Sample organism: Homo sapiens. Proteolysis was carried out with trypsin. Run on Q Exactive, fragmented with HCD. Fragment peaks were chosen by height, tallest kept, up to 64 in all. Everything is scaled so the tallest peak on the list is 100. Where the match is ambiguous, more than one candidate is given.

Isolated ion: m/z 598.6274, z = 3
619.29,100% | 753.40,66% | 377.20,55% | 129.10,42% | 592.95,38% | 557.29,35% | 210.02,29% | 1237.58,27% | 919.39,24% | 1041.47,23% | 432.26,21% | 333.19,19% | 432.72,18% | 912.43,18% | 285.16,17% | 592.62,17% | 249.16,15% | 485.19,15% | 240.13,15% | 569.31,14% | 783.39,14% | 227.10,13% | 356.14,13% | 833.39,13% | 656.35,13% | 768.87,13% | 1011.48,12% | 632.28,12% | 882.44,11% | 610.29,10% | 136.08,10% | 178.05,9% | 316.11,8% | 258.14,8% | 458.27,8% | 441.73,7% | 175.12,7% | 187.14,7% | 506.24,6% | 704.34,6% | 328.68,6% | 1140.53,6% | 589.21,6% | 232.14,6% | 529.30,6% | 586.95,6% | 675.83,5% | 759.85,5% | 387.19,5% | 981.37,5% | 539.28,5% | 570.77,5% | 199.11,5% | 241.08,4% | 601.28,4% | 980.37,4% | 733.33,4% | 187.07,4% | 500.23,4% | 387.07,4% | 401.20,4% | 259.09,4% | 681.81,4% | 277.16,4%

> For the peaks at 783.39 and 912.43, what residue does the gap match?
Delta = 129.04; match: glutamate (E) (residue mass 129.04).

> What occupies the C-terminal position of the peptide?
Arginine, symbol R.

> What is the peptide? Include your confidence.
KEEGLPEEEPSHVTGR
Confidence: very strong, 99%

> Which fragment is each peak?
619.29,y11++
753.40,y7+
377.20,y7++
592.95,parent-NH3+++
557.29,b5+
1237.58,y11+
1041.47,b9+
432.26,y4+
333.19,y3+
432.72,y8-H2O++
912.43,b8+
285.16,y5++
592.62,parent-H2O+++
485.19,int PEEE
240.13,b2-H2O+
569.31,y5+
783.39,b7+
227.10,int PE
356.14,int PEE
833.39,y15++
656.35,y6+
768.87,y14++
1011.48,y9+
882.44,y8+
610.29,y11-H2O++
316.11,int EEG
258.14,b2+
441.73,y8++
175.12,y1+
506.24,y9++
704.34,y13++
328.68,y6++
1140.53,y10+
232.14,y2+
529.30,a5+
675.83,y12++
387.19,b3+
539.28,b5-H2O+
570.77,y10++
199.11,int PE-CO
241.08,int EE-H2O
187.07,int EG
259.09,int EE
681.81,b12++

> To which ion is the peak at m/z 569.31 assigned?
Ion y5+ is the peak at m/z 569.31: the last 5 residues (HVTGR), charge 1+.